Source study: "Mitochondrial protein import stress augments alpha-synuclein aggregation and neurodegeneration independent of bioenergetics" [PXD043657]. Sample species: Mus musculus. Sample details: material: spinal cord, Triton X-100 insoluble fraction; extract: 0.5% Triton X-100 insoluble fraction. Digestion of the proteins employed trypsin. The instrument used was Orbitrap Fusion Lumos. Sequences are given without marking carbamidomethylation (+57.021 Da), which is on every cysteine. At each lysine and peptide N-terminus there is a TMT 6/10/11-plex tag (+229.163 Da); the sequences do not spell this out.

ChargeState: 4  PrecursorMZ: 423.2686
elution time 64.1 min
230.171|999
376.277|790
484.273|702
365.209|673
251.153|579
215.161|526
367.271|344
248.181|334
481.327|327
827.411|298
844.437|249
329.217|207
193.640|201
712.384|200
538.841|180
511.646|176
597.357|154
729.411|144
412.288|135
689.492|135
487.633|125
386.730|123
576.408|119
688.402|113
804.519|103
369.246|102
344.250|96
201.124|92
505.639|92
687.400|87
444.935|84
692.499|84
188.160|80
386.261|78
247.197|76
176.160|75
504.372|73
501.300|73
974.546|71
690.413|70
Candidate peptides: {"RDLDDLKK": "99%"}
Modified residues: only the fixed ones; Monoisotopic mass: 1689.0394 Da; Mass error: +3.5 ppm; Intensity explained: 64%; Cleavages seen: 7 of 7; Protein match: Sodium/potassium-transporting ATPase subunit alpha-3 (Atp1a3, Q6PIC6); Location: 20-27; Organism: Mus musculus
Explained peaks: b1^2 (193.640), cleaved tag (230.171), b2^2 (251.153), b4^2 (365.209), y2^2 (367.271), y1 (376.277), y4^2 (481.327), b2-NH3 (484.273), b2 (501.300), y5^2 (538.841), b3-NH3 (597.357), b4-NH3 (712.384), b4 (729.411), b5-NH3 (827.411), b5 (844.437)